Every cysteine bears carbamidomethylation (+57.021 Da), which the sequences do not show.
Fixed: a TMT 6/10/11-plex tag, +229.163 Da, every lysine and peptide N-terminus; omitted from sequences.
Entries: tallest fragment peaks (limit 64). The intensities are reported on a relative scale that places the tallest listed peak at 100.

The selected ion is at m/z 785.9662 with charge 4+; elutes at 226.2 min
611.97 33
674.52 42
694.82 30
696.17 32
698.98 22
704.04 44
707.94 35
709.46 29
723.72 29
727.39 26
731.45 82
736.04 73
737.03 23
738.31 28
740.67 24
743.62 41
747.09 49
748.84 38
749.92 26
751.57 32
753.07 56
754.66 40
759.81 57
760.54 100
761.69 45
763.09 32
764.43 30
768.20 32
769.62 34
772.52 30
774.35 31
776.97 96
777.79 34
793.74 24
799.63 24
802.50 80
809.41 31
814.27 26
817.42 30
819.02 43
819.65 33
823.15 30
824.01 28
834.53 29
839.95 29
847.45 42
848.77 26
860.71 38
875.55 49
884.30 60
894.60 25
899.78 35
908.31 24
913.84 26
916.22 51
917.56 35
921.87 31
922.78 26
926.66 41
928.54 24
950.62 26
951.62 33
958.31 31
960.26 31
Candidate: LLEPLVTQVTTLVNTNSKGPSNK - 90%
Error: -2.2 ppm
Matched intensity: 16%
Bond coverage: 7 of 22
Order not fixed by the main ion series: L1-V6, T7-V9, T10-L12, N14-T15, N16-K18, P20-K23
Fragment matches: 731.45 [y5], 802.50 [y11++], 819.02 [b13++], 674.52 [y4], 926.66 [b15++], 769.62 [b12++], 960.26 [y14++], 894.60 [b6]

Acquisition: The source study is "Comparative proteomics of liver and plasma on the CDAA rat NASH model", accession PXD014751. Sample source (organism): Rattus norvegicus. Sample conditions: strain: Han Wistar (RjHan:WI); time: 12 weeks on diet; diet: CDAA and CSAA animals mixed in one TMT plex. Enzyme: trypsin. Tandem mass spectra were obtained on Orbitrap Fusion Lumos by means of CID fragmentation. Fragments were measured at unit resolution, so match them within 0.5 m/z.